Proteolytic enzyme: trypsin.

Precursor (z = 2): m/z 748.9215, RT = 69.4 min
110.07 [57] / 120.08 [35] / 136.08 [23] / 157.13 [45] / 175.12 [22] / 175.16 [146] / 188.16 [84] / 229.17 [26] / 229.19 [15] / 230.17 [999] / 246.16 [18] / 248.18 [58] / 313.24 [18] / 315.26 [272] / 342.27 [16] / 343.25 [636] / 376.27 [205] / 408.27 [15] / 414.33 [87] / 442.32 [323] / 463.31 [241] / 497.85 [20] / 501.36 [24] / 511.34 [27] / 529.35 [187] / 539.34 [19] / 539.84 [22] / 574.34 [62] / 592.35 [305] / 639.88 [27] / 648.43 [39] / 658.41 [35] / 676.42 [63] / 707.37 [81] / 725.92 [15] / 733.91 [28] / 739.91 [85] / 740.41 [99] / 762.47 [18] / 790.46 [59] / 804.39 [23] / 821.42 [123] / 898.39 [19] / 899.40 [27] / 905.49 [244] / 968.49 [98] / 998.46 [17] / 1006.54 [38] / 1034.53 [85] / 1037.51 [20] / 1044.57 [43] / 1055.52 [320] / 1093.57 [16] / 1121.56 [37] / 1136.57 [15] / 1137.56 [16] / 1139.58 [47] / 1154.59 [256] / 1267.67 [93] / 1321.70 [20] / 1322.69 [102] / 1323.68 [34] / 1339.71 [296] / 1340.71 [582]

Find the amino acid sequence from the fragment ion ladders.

For precursor m/z 748.9215 and charge 2+: neutral mass 1495.828 Da.

In the y series, reading runs from the C-terminus and begins at water plus a proton (19.018):
y1 376.27: +357.25 = K(+229.16)
y2 463.31: +87.04 = S
y3 592.35: +129.04 = E
y4 707.37: +115.02 = D
y5 821.42: +114.05 = N
y6 968.49: +147.07 = F
y7 1055.52: +87.03 = S
y8 1154.59: +99.07 = V
The last y ion falls 342.25 short of MH+, which corresponds to L/I with the terminal +229.16

Reading from the N-terminal end, the b series starts at a proton (1.007):
b1 343.25: +342.24 = L/I with the terminal +229.16
b2 442.32: +99.07 = V
b3 529.35: +87.03 = S
b4 676.42: +147.07 = F
b5 790.46: +114.04 = N
b6 905.49: +115.03 = D
b7 1034.53: +129.04 = E
b8 1121.56: +87.03 = S
Interval from the last b ion to the full peptide (MH+ less H2O): 357.27 = K(+229.16)

Result: (tmt)-LVSFNDESK(tmt), 1495.829 Da (calculated). The mass differences alone cannot distinguish L from I.

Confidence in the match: very high, 99%
Peak annotations: 120.08: imm(F), 230.17: whole tag, 315.26: a1, 343.25: b1, 376.27: y1, 414.33: a2, 442.32: b2, 463.31: y2, 501.36: a3, 511.34: b3-H2O, 529.35: b3, 574.34: y3-H2O, 592.35: y3, 648.43: a4, 658.41: b4-H2O, 676.42: b4, 707.37: y4, 739.91: precursor-H2O 2+, 740.41: precursor-NH3 2+, 762.47: a5, 790.46: b5, 804.39: y5-NH3, 821.42: y5, 905.49: b6, 968.49: y6, 1006.54: a7, 1034.53: b7, 1037.51: y7-H2O, 1055.52: y7, 1093.57: a8, 1121.56: b8, 1136.57: y8-H2O, 1137.56: y8-NH3, 1154.59: y8